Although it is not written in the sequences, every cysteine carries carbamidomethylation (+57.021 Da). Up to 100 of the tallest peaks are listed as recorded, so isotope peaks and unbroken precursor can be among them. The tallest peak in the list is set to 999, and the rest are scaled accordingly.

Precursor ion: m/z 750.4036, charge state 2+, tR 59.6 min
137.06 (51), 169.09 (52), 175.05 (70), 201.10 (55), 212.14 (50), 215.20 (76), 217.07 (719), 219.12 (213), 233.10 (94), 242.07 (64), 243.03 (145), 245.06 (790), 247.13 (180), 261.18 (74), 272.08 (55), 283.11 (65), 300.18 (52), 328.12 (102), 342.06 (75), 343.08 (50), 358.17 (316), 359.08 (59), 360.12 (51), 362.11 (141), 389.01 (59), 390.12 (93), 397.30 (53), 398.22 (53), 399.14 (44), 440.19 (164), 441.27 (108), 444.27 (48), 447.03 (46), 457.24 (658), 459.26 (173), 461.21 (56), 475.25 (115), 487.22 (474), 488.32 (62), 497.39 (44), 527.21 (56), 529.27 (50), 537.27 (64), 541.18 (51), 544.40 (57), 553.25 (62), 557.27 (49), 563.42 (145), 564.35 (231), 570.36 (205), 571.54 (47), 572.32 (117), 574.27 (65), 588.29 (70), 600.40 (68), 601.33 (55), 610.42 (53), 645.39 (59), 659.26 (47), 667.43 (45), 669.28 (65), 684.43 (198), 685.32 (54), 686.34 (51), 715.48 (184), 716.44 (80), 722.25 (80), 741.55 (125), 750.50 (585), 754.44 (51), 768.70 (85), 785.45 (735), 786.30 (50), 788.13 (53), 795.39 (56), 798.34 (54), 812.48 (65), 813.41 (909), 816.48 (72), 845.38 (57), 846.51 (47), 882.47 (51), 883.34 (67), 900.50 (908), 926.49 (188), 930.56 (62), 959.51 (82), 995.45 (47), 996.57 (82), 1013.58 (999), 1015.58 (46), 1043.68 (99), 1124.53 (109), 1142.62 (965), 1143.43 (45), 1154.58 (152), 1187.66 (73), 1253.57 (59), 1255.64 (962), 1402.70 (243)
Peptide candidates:
#1 VFVDLLPATQCTK(+8.01) (fairly high, 90%)
Elemental formula: C61[13C]6H110N14[15N]2O20S | Bond coverage: 7 of 12
Fragment ions: y(1)-H2O (137.06), a(2) (219.12), b(2) (247.13), b(3)-H2O (328.12), b(4) (461.21), y(4)-NH3 (527.21), y(4) (544.40), b(5) (574.27), y(5) (645.39), b(6)-H2O (669.28), precursor-H2O^2 (741.55), y(7)-H2O (795.39), y(7) (813.41), y(8) (926.49), y(10) (1154.58), y(11) (1253.57)

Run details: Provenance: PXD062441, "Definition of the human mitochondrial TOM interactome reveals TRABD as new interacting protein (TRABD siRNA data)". The sample is from Homo sapiens. Sample conditions: strain: HEK293 Flp-In T-REx; material: whole cell lysate; medium: SILAC DMEM high glucose with 10% dialyzed FBS; time: 72 h after siRNA transfection; silac mix: TRABD siRNA versus non-targeting siRNA. The proteins were cleaved with trypsin. Recorded with HCD fragmentation (instrument: Orbitrap Ascend). Low-resolution MS/MS; allow 0.5 m/z on fragment masses.